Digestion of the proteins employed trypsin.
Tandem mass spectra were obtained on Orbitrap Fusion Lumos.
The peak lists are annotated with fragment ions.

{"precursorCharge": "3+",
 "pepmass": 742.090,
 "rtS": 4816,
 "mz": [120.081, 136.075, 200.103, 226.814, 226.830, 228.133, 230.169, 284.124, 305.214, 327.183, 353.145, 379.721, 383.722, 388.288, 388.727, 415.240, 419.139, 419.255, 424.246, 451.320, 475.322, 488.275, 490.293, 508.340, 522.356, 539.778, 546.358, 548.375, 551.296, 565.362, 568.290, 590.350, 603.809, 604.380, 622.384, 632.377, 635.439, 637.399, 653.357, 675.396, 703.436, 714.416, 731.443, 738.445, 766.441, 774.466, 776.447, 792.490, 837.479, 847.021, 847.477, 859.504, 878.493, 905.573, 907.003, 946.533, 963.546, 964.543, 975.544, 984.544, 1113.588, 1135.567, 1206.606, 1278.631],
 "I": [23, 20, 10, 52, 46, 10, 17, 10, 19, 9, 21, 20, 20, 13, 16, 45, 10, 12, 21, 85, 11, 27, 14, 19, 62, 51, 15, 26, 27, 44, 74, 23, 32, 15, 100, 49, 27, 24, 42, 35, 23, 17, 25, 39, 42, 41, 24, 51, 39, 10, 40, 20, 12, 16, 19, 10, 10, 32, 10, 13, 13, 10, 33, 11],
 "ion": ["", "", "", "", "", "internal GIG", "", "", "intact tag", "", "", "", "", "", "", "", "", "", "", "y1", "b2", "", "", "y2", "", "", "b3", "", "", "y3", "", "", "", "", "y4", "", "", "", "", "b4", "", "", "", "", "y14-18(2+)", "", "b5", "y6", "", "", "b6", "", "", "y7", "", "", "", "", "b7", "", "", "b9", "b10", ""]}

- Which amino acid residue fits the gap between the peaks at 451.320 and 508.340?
  Gap 57.020: glycine (G), residue mass 57.021.

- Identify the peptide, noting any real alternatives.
  [+304.2071]-GIAETAQCGAILGIGGGK[+304.2071]
P(correct): 99%
Could also be: none

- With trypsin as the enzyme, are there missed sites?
  Missed cleavages: none.

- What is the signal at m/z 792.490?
  The peak at m/z 792.490 belongs to y6, i.e. the last 6 residues (GIGGGK), charge 1+.